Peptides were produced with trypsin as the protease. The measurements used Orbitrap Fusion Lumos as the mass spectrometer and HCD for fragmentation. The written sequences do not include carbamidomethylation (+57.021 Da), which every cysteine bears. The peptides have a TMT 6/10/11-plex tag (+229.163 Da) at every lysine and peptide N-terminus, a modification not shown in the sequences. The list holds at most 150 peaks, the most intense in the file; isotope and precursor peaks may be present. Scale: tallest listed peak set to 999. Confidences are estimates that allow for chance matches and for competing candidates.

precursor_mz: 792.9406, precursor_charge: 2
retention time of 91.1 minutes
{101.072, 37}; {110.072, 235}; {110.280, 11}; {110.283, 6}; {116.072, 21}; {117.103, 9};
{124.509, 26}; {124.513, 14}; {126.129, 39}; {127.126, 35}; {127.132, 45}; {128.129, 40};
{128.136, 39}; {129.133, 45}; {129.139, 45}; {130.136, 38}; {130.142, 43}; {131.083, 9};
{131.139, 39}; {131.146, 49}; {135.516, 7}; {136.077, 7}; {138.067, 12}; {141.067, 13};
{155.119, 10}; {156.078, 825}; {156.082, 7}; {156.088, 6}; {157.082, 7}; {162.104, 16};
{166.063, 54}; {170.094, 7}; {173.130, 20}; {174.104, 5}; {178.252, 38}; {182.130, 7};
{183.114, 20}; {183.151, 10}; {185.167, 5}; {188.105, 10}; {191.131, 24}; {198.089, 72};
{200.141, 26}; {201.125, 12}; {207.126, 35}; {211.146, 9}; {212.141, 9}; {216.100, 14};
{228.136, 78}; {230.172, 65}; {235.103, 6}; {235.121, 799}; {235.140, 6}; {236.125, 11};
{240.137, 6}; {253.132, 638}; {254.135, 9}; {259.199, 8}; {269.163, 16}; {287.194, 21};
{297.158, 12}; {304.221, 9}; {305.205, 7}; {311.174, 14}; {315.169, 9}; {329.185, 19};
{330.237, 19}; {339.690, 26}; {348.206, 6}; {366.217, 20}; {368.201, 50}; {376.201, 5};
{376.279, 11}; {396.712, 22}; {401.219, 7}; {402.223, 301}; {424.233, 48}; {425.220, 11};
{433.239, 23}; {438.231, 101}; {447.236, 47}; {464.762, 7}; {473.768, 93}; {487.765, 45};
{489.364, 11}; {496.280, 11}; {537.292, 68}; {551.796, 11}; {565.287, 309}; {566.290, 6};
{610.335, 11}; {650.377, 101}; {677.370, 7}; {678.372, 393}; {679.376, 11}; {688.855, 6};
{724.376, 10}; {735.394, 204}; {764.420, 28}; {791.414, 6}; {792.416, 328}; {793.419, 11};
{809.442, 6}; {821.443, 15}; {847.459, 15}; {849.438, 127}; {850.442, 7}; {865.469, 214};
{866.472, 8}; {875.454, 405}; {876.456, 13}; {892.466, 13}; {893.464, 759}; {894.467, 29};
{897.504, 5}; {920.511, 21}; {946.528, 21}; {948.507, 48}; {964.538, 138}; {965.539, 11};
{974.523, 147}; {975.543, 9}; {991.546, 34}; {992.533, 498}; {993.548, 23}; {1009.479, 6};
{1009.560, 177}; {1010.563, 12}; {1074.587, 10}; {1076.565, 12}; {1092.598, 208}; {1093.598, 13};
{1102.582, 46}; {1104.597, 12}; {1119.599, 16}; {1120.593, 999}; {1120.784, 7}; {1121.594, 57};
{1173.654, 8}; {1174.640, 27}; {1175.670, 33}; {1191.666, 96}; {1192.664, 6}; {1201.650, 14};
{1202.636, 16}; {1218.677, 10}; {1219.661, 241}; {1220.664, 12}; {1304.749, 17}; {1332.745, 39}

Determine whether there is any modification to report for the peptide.
No, none to report.

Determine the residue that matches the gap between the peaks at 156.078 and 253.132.
Subtraction gives 97.054, which matches the residue mass of proline (P) (97.053).

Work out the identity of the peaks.
1120.59: b9
156.08: y1
235.12: y2-H2O
893.46: b7
253.13: y2
992.53: b8
875.45: b7-H2O
678.37: b4
565.29: b3
402.22: b2
1219.66: b10
110.07: immonium H
865.47: a7
1092.60: a9
735.39: b5
974.52: b8-H2O
964.54: a8
650.38: a4
1191.67: a10
228.14: int. VQ
198.09: int. GGT-H2O
537.29: a3
230.17: whole tag
1121.59: b9 M+1
131.15: reporter
1102.58: b9-H2O
129.13: reporter
127.13: reporter
129.14: reporter
130.14: reporter
128.13: reporter
128.14: reporter
131.14: reporter
1332.75: b11
126.13: reporter
130.14: reporter
101.07: immonium Q
127.13: reporter
894.47: b7 M+1
200.14: int. VQ-CO
287.19: b1
173.13: int. TV-CO
183.11: int. TV-H2O
366.22: y3
329.19: int. TVQ
1304.75: a11
1202.64: b10-NH3
1201.65: b10-H2O
216.10: int. GGT
311.17: int. TVQ-H2O
1093.60: a9 M+1
876.46: b7-H2O M+1
138.07: y1-H2O
1220.66: b10 M+1
201.13: int. TV
236.13: y2-H2O M+1
679.38: b4 M+1
965.54: a8 M+1
183.15: int. IP-CO
315.17: int. GGTV
211.15: int. IP
254.14: y2 M+1
259.20: a1
866.47: a7 M+1
157.08: y1 M+1
136.08: immonium Y
566.29: b3 M+1
348.21: y3-H2O
1192.66: a10 M+1

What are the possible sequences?
GDYLGGTVQVIPH
Est. probability: 0.99

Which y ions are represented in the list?
y1, y2 and y3.

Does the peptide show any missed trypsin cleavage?
The peptide contains none.